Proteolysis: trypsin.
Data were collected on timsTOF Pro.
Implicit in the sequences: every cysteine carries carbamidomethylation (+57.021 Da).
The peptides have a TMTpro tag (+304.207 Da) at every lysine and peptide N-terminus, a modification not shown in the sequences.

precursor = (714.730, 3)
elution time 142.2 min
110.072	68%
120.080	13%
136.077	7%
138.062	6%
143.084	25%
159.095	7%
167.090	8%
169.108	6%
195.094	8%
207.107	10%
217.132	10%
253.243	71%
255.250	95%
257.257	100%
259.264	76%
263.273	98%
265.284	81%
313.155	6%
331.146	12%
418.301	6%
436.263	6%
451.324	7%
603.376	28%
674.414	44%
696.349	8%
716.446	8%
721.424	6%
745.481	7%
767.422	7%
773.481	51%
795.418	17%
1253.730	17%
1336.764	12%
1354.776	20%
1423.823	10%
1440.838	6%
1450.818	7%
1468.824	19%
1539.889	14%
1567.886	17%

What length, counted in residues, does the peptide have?
Number of residues: 17.

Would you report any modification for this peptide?
No modifications to list.

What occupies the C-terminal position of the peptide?
L/I, that is, leucine or isoleucine.

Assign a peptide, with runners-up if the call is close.
LQGAVPFVHTNVPQSML
Probability correct: 0.99
Not ruled out: none

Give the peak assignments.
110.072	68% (imm H)
120.080	13% (imm F)
136.077	7% (?)
138.062	6% (?)
143.084	25% (?)
159.095	7% (?)
167.090	8% (?)
169.108	6% (?)
195.094	8% (?)
207.107	10% (?)
217.132	10% (?)
253.243	71% (?)
255.250	95% (?)
257.257	100% (?)
259.264	76% (?)
263.273	98% (?)
265.284	81% (?)
313.155	6% (?)
331.146	12% (?)
418.301	6% (b1)
436.263	6% (?)
451.324	7% (?)
603.376	28% (b3)
674.414	44% (b4)
696.349	8% (internal PFVHTN)
716.446	8% (?)
721.424	6% (?)
745.481	7% (?)
767.422	7% (?)
773.481	51% (b5)
795.418	17% (?)
1253.730	17% (b9)
1336.764	12% (b10-H2O)
1354.776	20% (b10)
1423.823	10% (?)
1440.838	6% (?)
1450.818	7% (b11-H2O)
1468.824	19% (b11)
1539.889	14% (a12)
1567.886	17% (b12)